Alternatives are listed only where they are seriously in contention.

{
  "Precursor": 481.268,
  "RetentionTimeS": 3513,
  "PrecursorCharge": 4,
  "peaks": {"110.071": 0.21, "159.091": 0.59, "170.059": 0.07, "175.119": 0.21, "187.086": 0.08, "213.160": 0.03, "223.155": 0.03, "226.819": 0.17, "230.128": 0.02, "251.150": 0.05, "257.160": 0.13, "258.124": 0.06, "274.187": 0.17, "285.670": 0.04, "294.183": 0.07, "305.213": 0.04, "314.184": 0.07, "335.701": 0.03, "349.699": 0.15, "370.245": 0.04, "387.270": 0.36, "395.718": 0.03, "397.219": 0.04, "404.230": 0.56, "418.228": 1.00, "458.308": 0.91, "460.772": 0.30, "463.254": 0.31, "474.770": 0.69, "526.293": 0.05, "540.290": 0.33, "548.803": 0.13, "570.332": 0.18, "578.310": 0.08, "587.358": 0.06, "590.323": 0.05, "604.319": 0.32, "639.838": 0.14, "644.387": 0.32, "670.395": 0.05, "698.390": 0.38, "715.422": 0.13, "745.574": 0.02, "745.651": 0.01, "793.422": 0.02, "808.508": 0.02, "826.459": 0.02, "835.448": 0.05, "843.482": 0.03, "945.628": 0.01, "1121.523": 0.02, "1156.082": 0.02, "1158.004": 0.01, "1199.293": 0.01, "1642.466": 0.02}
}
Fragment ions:
  175.12 y1
  274.19 y2
  387.27 y3
  458.31 y4
  644.39 y5
  715.42 y6
  843.48 y7
  570.33 b2
  285.67 b2(2+)
  698.39 b3
  349.70 b3(2+)
  835.45 b4
  418.23 b4(2+)
  474.77 b5(2+)
  540.29 b6(2+)
  604.32 b7(2+)
  639.84 b8(2+)
  257.16 y2-NH3
  370.25 y3-NH3
  314.18 y5-NH3(2+)
  826.46 y7-NH3
  670.40 a3
  213.16 internal IV
  223.16 internal HL-CO
  230.13 internal AW-CO
  251.15 internal HL
  258.12 internal AW
  110.07 H immonium
  159.09 W immonium
  305.21 cleaved tag
Ranking:
- (+304.21)-QHQHLMQAWAIVR | high
Elemental formula: C80[13C]7H137N25[15N]2O20S
Theoretical neutral mass: 1921.0429 Da
Neutral mass: 1921.043 Da
Stretches of unproven order: Q1-H2

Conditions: Digestion enzyme: trypsin. The instrument in this experiment was Orbitrap Fusion Lumos.